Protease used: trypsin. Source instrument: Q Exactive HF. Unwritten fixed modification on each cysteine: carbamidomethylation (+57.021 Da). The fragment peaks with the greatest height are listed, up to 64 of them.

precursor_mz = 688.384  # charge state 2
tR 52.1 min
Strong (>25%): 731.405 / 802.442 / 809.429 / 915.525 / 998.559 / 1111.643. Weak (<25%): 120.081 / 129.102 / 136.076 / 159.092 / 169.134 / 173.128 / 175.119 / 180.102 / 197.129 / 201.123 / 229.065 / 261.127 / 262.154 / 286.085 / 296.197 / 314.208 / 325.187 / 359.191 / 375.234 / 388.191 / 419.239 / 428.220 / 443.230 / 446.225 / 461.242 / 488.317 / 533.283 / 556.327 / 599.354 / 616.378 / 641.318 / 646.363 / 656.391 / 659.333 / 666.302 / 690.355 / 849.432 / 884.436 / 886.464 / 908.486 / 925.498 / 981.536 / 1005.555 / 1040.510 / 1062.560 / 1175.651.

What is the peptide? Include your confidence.
TVLM(ox)LADQLLSR
Conf.: almost certain
Next best: none

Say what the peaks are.
m/z 173.128: a2
m/z 175.119: y1
m/z 201.123: b2
m/z 261.127: internal-LM(ox)
m/z 262.154: y2
m/z 296.197: b3-18
m/z 314.208: b3
m/z 375.234: y3
m/z 443.230: b4-18
m/z 461.242: b4
m/z 488.317: y4
m/z 599.354: y5-17
m/z 616.378: y5
m/z 731.405: y6
m/z 802.442: y7
m/z 915.525: y8
m/z 998.559: y9-64
m/z 1062.560: y9
m/z 1111.643: y10-64
m/z 1175.651: y10